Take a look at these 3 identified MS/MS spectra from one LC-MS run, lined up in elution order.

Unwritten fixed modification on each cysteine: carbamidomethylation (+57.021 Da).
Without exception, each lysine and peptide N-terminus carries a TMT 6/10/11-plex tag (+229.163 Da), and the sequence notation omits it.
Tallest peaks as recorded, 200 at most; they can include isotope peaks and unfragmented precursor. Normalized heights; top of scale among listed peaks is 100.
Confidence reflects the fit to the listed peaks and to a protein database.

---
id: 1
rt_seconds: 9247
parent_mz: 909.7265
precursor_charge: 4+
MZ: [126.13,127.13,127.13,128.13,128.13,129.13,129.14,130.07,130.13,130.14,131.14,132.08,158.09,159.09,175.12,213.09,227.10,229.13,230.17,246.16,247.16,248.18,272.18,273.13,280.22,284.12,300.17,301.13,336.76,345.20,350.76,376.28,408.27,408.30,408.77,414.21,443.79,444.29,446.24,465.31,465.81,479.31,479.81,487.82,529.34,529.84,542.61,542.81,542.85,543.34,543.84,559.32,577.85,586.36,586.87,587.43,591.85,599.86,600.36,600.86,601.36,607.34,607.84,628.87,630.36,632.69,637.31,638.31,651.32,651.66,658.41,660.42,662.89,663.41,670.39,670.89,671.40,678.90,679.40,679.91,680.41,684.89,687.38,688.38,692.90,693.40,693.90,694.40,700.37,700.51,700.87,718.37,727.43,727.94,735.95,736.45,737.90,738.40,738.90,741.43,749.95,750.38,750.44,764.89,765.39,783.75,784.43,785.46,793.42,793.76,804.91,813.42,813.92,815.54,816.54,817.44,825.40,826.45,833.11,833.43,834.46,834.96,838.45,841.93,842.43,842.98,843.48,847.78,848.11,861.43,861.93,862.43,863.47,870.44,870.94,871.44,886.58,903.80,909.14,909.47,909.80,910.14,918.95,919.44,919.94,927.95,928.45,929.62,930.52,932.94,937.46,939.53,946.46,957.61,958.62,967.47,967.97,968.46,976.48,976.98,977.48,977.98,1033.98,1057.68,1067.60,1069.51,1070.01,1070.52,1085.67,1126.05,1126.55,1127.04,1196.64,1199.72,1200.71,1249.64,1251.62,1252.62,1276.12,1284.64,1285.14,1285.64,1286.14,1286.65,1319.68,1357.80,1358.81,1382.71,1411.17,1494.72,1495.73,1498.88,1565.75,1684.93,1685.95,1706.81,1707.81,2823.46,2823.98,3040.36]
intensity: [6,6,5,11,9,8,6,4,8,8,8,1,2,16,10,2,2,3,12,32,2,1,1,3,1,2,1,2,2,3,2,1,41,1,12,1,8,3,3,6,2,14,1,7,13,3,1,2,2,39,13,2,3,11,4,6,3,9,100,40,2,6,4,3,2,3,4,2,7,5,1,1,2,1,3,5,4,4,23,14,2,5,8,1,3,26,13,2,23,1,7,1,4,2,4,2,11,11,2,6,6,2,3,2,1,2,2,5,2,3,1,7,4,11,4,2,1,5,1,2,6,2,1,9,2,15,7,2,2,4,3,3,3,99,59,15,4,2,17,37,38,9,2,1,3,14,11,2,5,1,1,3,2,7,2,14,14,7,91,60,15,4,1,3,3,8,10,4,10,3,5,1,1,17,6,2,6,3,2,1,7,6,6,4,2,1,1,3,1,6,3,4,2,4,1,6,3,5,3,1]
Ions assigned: {"175.12": "y1 +R", "246.16": "y2 +A", "446.24": "y4 +AE", "559.32": "y5 +L", "630.36": "y6 +A", "687.38": "y7 +G", "542.81": "y10++ +QIR", "607.34": "y11++ +E", "700.37": "y13++ +GE", "764.89": "y14++ +E", "813.42": "y15++ +P", "542.61": "y15+++", "841.93": "y16++ +G", "870.44": "y17++ +G", "927.95": "y18++ +N[+0.9840]", "976.48": "y19++ +P", "651.32": "y19+++", "1033.98": "y20++ +D", "1069.51": "y21++ +A", "1126.05": "y22++ +L", "1276.12": "y24++ +NW", "1411.17": "y27++ +AAQ", "587.43": "b1 +K", "700.51": "b2 +I", "350.76": "b2++", "815.54": "b3 +D", "408.27": "b3++", "886.58": "b4 +A", "443.79": "b4++", "957.61": "b5 +A", "479.31": "b5++", "1085.67": "b6 +Q", "543.34": "b6++", "1199.72": "b7 +N", "600.36": "b7++", "693.40": "b8++ +W", "1498.88": "b9 +L", "749.95": "b9++", "785.46": "b10++ +A", "1684.93": "b11 +D", "842.98": "b11++", "158.09": "y1-NH3", "229.13": "y2-NH3", "826.45": "y8-NH3", "939.53": "y9-NH3", "1067.60": "y10-NH3", "1196.64": "y11-NH3", "1382.71": "y13-NH3", "804.91": "y15-NH3++", "861.43": "y17-H2O++", "918.95": "y18-H2O++", "967.47": "y19-H2O++", "591.85": "b7-NH3++", "684.89": "b8-NH3++", "741.43": "b9-NH3++", "834.46": "b11-NH3++", "929.62": "a5", "1057.68": "a6", "213.09": "int(DP)", "227.10": "int(PE)", "272.18": "int(WL-CO)", "273.13": "int(NW-CO)", "284.12": "int(ADP)", "300.17": "int(WL)", "301.13": "int(NW)", "414.21": "int(NWL)", "159.09": "imm W", "230.17": "whole tag", "126.13": "reporter ion", "127.13": "reporter ion", "127.13": "reporter ion", "128.13": "reporter ion", "128.13": "reporter ion", "129.13": "reporter ion", "129.14": "reporter ion", "130.13": "reporter ion", "130.14": "reporter ion", "131.14": "reporter ion", "247.16": "y2 M+1", "408.77": "b3++ M+1", "444.29": "b4++ M+1", "479.81": "b5++ M+1", "543.84": "b6++ M+1", "600.86": "b7++ M+1", "601.36": "b7++ M+2", "607.84": "y11++ M+1", "651.66": "y19+++ M+1", "688.38": "y7 M+1", "693.90": "b8++ M+1", "694.40": "b8++ M+2", "700.87": "y13++ M+1", "750.44": "b9++ M+1", "765.39": "y14++ M+1", "813.92": "y15++ M+1", "816.54": "b3 M+1", "834.96": "b11-NH3++ M+1", "842.43": "y16++ M+1", "843.48": "b11++ M+1", "870.94": "y17++ M+1", "871.44": "y17++ M+2", "928.45": "y18++ M+1", "958.62": "b5 M+1", "967.97": "y19-H2O++ M+1", "968.46": "y19-H2O++ M+2", "976.98": "y19++ M+1", "977.48": "y19++ M+2", "977.98": "y19++ M+3", "1070.01": "y21++ M+1", "1070.52": "y21++ M+2", "1126.55": "y22++ M+1", "1127.04": "y22++ M+2", "1200.71": "b7 M+1", "1685.95": "b11 M+1"}
Proposed peptide: KIDAAQNWLADPN[+0.9840]GGPEGEEQIRGALAEAR, probability 0.99
Formula: C151[13C]8H253N43[15N]2O52
Theoretical neutral mass: 3634.8745 Da
Intensity explained: 75%
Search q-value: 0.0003

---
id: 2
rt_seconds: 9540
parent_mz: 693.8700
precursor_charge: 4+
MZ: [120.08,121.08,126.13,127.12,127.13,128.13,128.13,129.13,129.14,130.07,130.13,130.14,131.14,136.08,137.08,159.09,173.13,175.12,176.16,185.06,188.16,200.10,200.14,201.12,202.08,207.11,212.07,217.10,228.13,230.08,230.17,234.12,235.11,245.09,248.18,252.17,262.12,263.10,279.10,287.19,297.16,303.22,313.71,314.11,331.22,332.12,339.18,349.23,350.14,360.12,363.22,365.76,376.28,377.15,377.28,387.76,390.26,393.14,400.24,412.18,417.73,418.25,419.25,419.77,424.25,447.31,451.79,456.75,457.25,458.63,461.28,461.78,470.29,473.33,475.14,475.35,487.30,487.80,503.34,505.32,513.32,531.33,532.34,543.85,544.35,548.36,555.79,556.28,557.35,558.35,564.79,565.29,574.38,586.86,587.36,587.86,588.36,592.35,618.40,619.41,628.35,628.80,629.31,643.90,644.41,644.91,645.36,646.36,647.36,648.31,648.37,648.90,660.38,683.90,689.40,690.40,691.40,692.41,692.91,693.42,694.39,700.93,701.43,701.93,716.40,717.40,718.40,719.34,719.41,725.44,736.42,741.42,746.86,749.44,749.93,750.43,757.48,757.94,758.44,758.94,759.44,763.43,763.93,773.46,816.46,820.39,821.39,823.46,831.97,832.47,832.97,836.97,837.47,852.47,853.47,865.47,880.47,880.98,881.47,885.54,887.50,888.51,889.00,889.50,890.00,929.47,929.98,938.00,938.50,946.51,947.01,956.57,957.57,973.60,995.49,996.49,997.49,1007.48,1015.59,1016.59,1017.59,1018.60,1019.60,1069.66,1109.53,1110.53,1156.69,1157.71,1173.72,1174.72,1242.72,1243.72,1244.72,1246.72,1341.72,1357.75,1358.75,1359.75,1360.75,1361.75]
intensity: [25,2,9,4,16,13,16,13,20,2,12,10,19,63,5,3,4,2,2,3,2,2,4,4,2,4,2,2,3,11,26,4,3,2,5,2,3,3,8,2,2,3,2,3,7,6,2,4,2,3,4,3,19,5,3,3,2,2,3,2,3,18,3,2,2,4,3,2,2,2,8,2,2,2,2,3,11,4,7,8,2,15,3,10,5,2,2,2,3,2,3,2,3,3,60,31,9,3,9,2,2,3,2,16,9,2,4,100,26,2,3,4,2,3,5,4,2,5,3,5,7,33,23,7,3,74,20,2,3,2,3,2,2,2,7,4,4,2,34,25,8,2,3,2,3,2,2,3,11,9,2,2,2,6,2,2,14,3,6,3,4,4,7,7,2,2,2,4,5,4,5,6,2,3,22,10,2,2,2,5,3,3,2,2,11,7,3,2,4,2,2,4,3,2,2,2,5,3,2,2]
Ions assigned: {"376.28": "y1 +K", "505.32": "y2 +E", "618.40": "y3 +L", "387.76": "y4++ +R", "451.79": "y5++ +Q", "973.60": "y6 +A", "487.30": "y6++", "543.85": "y7++ +L", "1173.72": "y8 +S", "587.36": "y8++", "643.90": "y9++ +I", "700.93": "y10++ +N", "758.44": "y11++ +D", "831.97": "y12++ +F", "889.00": "y13++ +N", "946.51": "y14++ +D", "331.22": "b1 +T", "418.25": "b2 +S", "531.33": "b3 +I", "646.36": "b4 +D", "717.40": "b5 +A", "880.47": "b6 +Y", "995.49": "b7 +D", "1109.53": "b8 +N", "757.48": "y4-NH3", "885.54": "y5-NH3", "956.57": "y6-NH3", "1069.66": "y7-NH3", "1156.69": "y8-NH3", "749.44": "y11-H2O++", "749.93": "y11-NH3++", "823.46": "y12-NH3++", "938.00": "y14-NH3++", "400.24": "b2-H2O", "513.32": "b3-H2O", "628.35": "b4-H2O", "303.22": "a1", "390.26": "a2", "503.34": "a3", "689.40": "a5", "852.47": "a6", "173.13": "int(SI-CO)", "200.10": "int(AQ)", "200.14": "int(NI-CO)", "201.12": "int(SI)", "202.08": "int(DN-CO)", "207.11": "int(AY-CO)", "228.13": "int(NI)", "230.08": "int(DN)", "234.12": "int(NF-CO)", "235.11": "int(AY)", "262.12": "int(NF)", "263.10": "int(FD)", "279.10": "int(YD)", "350.14": "int(DAY)", "377.15": "int(DNF)", "393.14": "int(YDN)", "120.08": "imm F", "136.08": "imm Y", "230.17": "whole tag", "126.13": "reporter ion", "127.12": "reporter ion", "127.13": "reporter ion", "128.13": "reporter ion", "128.13": "reporter ion", "129.13": "reporter ion", "129.14": "reporter ion", "130.13": "reporter ion", "130.14": "reporter ion", "131.14": "reporter ion", "121.08": "imm F M+1", "137.08": "imm Y M+1", "377.28": "y1 M+1", "419.25": "b2 M+1", "487.80": "y6++ M+1", "532.34": "b3 M+1", "544.35": "y7++ M+1", "587.86": "y8++ M+1", "588.36": "y8++ M+2", "619.41": "y3 M+1", "644.41": "y9++ M+1", "644.91": "y9++ M+2", "647.36": "b4 M+1", "648.37": "b4 M+2", "690.40": "a5 M+1", "691.40": "a5 M+2", "701.43": "y10++ M+1", "701.93": "y10++ M+2", "718.40": "b5 M+1", "719.41": "b5 M+2", "750.43": "y11-NH3++ M+1", "758.94": "y11++ M+1", "759.44": "y11++ M+2", "832.47": "y12++ M+1", "832.97": "y12++ M+2", "853.47": "a6 M+1", "881.47": "b6 M+1", "889.50": "y13++ M+1", "890.00": "y13++ M+2", "938.50": "y14-NH3++ M+1", "947.01": "y14++ M+1", "957.57": "y6-NH3 M+1", "996.49": "b7 M+1", "997.49": "b7 M+2", "1110.53": "b8 M+1", "1174.72": "y8 M+1"}
Proposed peptide: TSIDAYDNFDNISLAQRLEK picked at isotope +1, probability 0.99
Formula: C116[13C]8H197N29[15N]2O40
Theoretical neutral mass: 2770.4543 Da
Intensity explained: 82%
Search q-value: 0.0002

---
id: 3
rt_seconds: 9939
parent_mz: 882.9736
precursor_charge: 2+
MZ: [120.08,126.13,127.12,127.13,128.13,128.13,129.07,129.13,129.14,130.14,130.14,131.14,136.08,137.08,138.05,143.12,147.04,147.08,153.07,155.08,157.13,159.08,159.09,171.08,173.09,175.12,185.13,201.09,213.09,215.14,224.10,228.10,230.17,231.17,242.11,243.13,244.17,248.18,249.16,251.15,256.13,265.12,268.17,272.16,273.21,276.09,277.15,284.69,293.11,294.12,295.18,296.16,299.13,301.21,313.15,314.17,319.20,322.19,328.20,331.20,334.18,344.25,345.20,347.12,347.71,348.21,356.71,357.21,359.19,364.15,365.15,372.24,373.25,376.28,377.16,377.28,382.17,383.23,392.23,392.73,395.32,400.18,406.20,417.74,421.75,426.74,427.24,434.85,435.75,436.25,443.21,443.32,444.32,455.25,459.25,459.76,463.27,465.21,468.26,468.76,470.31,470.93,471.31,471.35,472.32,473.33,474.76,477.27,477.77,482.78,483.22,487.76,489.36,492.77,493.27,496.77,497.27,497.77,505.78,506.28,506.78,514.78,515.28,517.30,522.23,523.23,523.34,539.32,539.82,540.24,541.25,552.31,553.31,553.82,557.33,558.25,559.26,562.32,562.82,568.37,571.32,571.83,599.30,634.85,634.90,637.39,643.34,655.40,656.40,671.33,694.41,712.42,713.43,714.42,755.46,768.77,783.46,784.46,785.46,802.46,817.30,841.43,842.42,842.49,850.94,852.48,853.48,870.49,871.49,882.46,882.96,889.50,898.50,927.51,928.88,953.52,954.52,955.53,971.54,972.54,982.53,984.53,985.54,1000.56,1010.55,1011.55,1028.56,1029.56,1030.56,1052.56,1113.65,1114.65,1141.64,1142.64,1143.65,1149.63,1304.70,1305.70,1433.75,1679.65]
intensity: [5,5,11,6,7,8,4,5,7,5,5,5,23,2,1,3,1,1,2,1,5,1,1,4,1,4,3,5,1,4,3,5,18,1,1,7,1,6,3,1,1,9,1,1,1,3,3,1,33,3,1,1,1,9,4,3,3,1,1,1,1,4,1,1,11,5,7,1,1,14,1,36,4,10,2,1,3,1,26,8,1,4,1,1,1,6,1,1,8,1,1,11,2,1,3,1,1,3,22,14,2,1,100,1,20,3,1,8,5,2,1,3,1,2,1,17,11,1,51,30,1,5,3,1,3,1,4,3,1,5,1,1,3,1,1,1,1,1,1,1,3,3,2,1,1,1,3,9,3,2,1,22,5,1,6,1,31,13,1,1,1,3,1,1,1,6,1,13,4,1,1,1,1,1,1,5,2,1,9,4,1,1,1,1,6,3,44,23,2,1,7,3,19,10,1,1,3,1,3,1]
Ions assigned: {"301.21": "b1 +A", "372.24": "b2 +A", "471.31": "b3 +V", "568.37": "b4 +P", "655.40": "b5 +S", "712.42": "b6 +G", "783.46": "b7 +A", "870.49": "b8 +S", "971.54": "b9 +T", "1028.56": "b10 +G", "1141.64": "b11 +I", "1304.70": "b12 +Y", "1433.75": "b13 +E", "243.13": "y2-H2O", "314.17": "y3-H2O", "443.21": "y4-H2O", "637.39": "b5-H2O", "694.41": "b6-H2O", "852.48": "b8-H2O", "953.52": "b9-H2O", "1010.55": "b10-H2O", "273.21": "a1", "344.25": "a2", "443.32": "a3", "755.46": "a7", "842.49": "a8", "1000.56": "a10", "1113.65": "a11", "882.96": "parent++", "129.07": "int(GA)", "157.13": "int(AL-CO)", "159.08": "int(AS)", "173.09": "int(EA-CO)", "185.13": "int(AL)", "201.09": "int(EA)", "224.10": "int(PSG-H2O)", "242.11": "int(PSG)", "249.16": "int(IY-CO)", "265.12": "int(YE-CO)", "268.17": "int(AVP)", "272.16": "int(TGI)", "277.15": "int(IY)", "293.11": "int(YE)", "313.15": "int(PSGA)", "334.18": "int(GIY)", "359.19": "int(STGI)", "364.15": "int(YEA)", "400.18": "int(PSGAS)", "406.20": "int(IYE)", "136.08": "imm Y", "230.17": "whole tag", "126.13": "reporter ion", "127.12": "reporter ion", "127.13": "reporter ion", "128.13": "reporter ion", "128.13": "reporter ion", "129.13": "reporter ion", "129.14": "reporter ion", "130.14": "reporter ion", "130.14": "reporter ion", "131.14": "reporter ion", "137.08": "imm Y M+1", "231.17": "whole tag M+1", "294.12": "int(YE) M+1", "365.15": "int(YEA) M+1", "373.25": "b2 M+1", "444.32": "a3 M+1", "472.32": "b3 M+1", "656.40": "b5 M+1", "713.43": "b6 M+1", "784.46": "b7 M+1", "785.46": "b7 M+2", "853.48": "b8-H2O M+1", "871.49": "b8 M+1", "972.54": "b9 M+1", "1011.55": "b10-H2O M+1", "1029.56": "b10 M+1", "1030.56": "b10 M+2", "1114.65": "a11 M+1", "1142.64": "b11 M+1", "1143.65": "b11 M+2", "1305.70": "b12 M+1"}
Proposed peptide: AAVPSGASTGIYEALE, probability 0.90
Formula: C75[13C]4H126N17[15N]O27
Theoretical neutral mass: 1763.9144 Da
Intensity explained: 62%
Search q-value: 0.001

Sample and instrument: The sample was prepared from Homo sapiens. Sample details: material: lung tissue; clinical group: never-smoker lung adenocarcinoma without EGFR or ALK alteration; extract: tryptic peptides, high-pH reversed-phase fraction, global proteome; fraction: 13. The peptides come from proteins digested with trypsin. Spectra were acquired by HCD fragmentation; the instrument was Q Exactive.